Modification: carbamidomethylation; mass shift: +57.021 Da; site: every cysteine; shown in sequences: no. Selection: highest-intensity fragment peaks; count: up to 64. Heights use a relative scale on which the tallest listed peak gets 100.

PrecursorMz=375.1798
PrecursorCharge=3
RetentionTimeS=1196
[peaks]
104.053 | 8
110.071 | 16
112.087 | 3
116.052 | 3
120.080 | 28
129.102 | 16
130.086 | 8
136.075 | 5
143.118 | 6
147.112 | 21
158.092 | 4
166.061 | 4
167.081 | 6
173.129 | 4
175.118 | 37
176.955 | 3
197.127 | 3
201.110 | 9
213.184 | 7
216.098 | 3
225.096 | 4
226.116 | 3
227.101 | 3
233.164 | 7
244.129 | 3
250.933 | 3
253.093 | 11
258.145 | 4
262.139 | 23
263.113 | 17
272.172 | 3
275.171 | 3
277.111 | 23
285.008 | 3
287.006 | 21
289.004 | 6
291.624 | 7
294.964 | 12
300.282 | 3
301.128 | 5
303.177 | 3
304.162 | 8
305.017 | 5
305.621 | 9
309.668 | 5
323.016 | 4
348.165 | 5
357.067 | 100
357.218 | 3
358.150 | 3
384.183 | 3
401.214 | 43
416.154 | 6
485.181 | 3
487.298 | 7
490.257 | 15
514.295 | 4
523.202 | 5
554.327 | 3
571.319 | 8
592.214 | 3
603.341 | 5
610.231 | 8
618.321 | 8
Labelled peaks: y1 (175.118), y2 (304.162), y3 (401.214), y3++ (201.110), y4 (514.295), y5 (571.319), b2 (253.093), b3 (416.154), b4++ (277.111), b5 (610.231), b5++ (305.621), y1-NH3 (158.092), y3-NH3 (384.183), a2 (225.096), int. YHG (358.150), imm H (110.071), imm R-NH3 (112.087), imm Y (136.075)
Peptide: DHYHGLPER
ID confidence: confident
Molecular formula: C49H70N16O15; Theoretical neutral mass: 1122.5207 Da; Mass error: -2.7 ppm; Share of listed intensity explained: 33%; Backbone bonds with an ion: 7 of 8; Neutral mass: 1122.518 Da; Order not shown by the fragments: D1-H2

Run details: Cleaved with trypsin. Instrument of acquisition: Q Exactive HF-X.